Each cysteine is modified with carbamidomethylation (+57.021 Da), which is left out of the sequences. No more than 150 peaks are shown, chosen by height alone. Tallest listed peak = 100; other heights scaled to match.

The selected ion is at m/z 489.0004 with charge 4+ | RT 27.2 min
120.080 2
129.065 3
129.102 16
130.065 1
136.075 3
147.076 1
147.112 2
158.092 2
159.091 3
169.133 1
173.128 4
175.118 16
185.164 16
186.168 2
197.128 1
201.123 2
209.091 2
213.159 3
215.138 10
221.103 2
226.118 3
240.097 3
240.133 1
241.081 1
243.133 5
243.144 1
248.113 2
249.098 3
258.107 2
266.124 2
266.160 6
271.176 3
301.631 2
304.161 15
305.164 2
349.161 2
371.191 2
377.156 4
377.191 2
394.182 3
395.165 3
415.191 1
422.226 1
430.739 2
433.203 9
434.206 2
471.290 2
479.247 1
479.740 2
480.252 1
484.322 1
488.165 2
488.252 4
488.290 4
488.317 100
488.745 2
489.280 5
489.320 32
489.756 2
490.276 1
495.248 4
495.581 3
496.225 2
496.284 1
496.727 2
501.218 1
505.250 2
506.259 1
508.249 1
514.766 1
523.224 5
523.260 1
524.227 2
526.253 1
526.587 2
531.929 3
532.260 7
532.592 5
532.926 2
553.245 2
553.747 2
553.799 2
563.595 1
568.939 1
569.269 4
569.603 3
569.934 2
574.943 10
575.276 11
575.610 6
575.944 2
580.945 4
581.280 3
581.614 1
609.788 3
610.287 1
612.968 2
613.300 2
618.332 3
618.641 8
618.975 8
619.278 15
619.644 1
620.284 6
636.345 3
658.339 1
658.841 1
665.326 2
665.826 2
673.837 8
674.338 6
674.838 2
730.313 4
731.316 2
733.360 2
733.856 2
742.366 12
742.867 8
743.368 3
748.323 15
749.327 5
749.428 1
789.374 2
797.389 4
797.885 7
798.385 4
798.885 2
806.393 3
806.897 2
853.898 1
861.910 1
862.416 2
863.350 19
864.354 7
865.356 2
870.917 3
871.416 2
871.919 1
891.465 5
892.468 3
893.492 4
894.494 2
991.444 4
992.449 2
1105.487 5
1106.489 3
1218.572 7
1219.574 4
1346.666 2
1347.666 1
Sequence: VLEQHKLNKDQ[+0.9840]WEER
Reliability: 99%
Alternative assignments: n/a
Modified residues: deamidation on Q11; Chemical formula: C85H133N25O28; Monoisotopic mass: 1951.9752 Da; Precursor error: -1.4 ppm; Intensity explained: 51%; Measured neutral mass: 1951.972 Da; Residues whose order the peaks leave open: none
Peak assignments: 158.092 is y(1)-NH3+; 159.091 is imm(W); 175.118 is y(1)+; 185.164 is a(2)+; 186.168 is a(2)+ isotope; 213.159 is b(2)+; 215.138 is internal LE-CO; 240.097 is internal EQ-H2O; 243.133 is internal LE; 243.144 is internal NK; 258.107 is internal EQ; 266.124 is internal QH; 266.160 is internal HK; 301.631 is y(4)-NH3++; 304.161 is y(2)+; 305.164 is y(2)+ isotope; 371.191 is internal LEQ; 377.156 is internal EQH-H2O; 395.165 is internal EQH; 415.191 is y(3)-H2O+; 433.203 is y(3)+; 434.206 is y(3)+ isotope; 484.322 is internal KLNK; 495.248 is y(11)+++; 495.581 is y(11)+++ isotope; 496.225 is y(7)++; 496.727 is y(7)++ isotope; 508.249 is internal LEQH; 523.260 is internal EQHK; 553.245 is y(8)++; 553.747 is y(8)++ isotope; 580.945 is y(13)+++; 581.280 is y(13)+++ isotope; 581.614 is y(13)+++ 2nd isotope; 609.788 is y(9)++; 610.287 is y(9)++ isotope; 618.641 is y(14)+++; 618.975 is y(14)+++ isotope; 619.278 is y(4)+; 620.284 is y(4)+ isotope; 665.326 is y(10)-NH3++; 665.826 is y(10)-NH3++ isotope; 673.837 is y(10)++; 674.338 is y(10)++ isotope; 674.838 is y(10)++ 2nd isotope; 730.313 is y(5)-H2O+; 731.316 is y(5)-H2O+ isotope; 733.360 is y(11)-H2O++; 733.856 is y(11)-NH3++; 742.366 is y(11)++; 742.867 is y(11)++ isotope; 743.368 is y(11)++ 2nd isotope; 748.323 is y(5)+; 749.327 is y(5)+ isotope; 797.389 is y(12)-H2O++; 797.885 is y(12)-NH3++; 798.385 is y(12)-NH3++ isotope; 798.885 is y(12)-NH3++ 2nd isotope; 806.393 is y(12)++; 806.897 is y(12)++ isotope; 861.910 is y(13)-H2O++; 862.416 is y(13)-H2O++ isotope; 863.350 is y(6)+; 864.354 is y(6)+ isotope; 865.356 is y(6)+ 2nd isotope; 870.917 is y(13)++; 871.416 is y(13)++ isotope; 871.919 is y(13)++ 2nd isotope; 991.444 is y(7)+; 992.449 is y(7)+ isotope; 1105.487 is y(8)+; 1106.489 is y(8)+ isotope; 1218.572 is y(9)+; 1219.574 is y(9)+ isotope; 1346.666 is y(10)+; 1347.666 is y(10)+ isotope

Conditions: The sample was obtained from Homo sapiens. Sample details: clinical group: histologically normal; time: fetal; material: heart; extract: basic reversed-phase peptide fractionation; method: basic reversed-phase fractionation, LTQ Orbitrap Elite; fraction: 28. Proteins were proteolysed with trypsin. Note that fragmentation was by HCD.